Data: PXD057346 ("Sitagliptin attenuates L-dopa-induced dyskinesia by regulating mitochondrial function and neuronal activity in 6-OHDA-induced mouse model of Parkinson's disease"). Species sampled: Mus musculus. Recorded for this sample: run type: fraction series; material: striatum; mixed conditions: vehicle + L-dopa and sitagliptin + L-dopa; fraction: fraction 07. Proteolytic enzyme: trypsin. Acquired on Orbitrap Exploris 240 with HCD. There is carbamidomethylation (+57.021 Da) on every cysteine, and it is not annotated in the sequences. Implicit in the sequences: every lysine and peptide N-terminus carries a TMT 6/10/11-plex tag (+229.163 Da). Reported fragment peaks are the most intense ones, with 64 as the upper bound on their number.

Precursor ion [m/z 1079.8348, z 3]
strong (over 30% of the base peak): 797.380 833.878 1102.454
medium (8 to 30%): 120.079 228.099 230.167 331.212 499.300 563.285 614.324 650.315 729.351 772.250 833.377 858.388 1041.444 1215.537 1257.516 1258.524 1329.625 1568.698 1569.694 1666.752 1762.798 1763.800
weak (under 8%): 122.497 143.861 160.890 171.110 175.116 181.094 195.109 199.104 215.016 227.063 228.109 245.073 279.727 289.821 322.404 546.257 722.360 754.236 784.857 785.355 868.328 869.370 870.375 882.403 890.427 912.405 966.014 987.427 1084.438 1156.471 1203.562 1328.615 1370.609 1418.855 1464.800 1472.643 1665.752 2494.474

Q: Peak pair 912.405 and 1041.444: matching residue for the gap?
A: The two peaks differ by 129.039; this matches glutamate (E), residue mass 129.043.

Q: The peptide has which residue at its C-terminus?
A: R, arginine.

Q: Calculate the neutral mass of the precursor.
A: Evaluating 3 × (m/z − 1.00728) gives 3236.483 Da.

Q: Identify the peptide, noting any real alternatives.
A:
1. TPADDEEDILFPPPTLTDEDFSPFGSR	very strong, 99%

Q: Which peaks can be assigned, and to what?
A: F immonium = 120.08; internal PT-CO = 171.11; y1 = 175.12; internal PT-H2O = 181.09; internal PP = 195.11; internal PT = 199.10; internal DE-H2O = 227.06; whole tag = 230.17; internal DE = 245.07; b1 = 331.21; b3 = 499.30; y5-NH3 = 546.26; y5 = 563.29; b4 = 614.32; y6 = 650.32; b5 = 729.35; y14(2+) = 784.86; y14(2+) iso1 = 785.36; y7 = 797.38; y15(2+) = 833.38; y15(2+) iso1 = 833.88; b6 = 858.39; y8 = 912.41; b7 = 987.43; y9 = 1041.44; b8-H2O = 1084.44; b8 = 1102.45; y10 = 1156.47; b9 = 1215.54; y11 = 1257.52; y11 iso1 = 1258.52; b10 = 1328.62; y12 = 1370.61; y14 = 1568.70; y15 = 1665.75; y15 iso1 = 1666.75; y16 = 1762.80